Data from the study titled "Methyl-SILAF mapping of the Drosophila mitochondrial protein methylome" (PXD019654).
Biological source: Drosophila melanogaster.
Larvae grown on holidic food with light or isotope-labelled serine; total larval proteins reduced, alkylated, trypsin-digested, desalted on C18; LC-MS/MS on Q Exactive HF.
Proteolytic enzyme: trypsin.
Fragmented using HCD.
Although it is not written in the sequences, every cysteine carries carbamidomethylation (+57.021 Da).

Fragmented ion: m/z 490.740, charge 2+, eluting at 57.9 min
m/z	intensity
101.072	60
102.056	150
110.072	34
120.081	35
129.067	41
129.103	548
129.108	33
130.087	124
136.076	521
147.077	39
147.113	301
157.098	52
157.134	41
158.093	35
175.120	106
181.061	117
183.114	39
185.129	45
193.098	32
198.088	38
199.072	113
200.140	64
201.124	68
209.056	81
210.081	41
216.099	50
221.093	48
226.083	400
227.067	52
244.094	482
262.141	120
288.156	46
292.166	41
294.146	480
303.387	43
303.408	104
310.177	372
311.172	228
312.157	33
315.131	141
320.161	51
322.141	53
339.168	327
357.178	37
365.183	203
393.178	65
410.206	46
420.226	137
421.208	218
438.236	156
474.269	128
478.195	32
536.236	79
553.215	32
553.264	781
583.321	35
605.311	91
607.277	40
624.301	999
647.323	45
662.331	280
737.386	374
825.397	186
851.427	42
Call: ENLADQYK (very strong, 99%)
PTMs: none
Explained intensity: 67%
Bonds covered: 7 of 7
Source protein: HL08109p (Acaa, Q9VL70)
Organism: Drosophila melanogaster
Precursor neutral mass: 979.465 Da
Cleavage: one end was not made by the enzyme
Peak assignments:
  101.072 imm(Q)
  102.056 a1
  129.103 y1-H2O
  130.087 y1-NH3
  136.076 imm(Y)
  147.113 y1
  157.134 int(LA-CO)
  185.129 int(LA)
  216.099 a2
  226.083 b2-H2O
  227.067 b2-NH3
  244.094 b2
  292.166 y2-H2O
  310.177 y2
  315.131 int(ADQ)
  339.168 b3-H2O
  357.178 b3
  410.206 b4-H2O
  420.226 y3-H2O
  421.208 y3-NH3
  438.236 y3
  478.195 int(ADQY)
  536.236 y4-NH3
  553.264 y4
  607.277 y5-NH3
  624.301 y5
  737.386 y6
  851.427 y7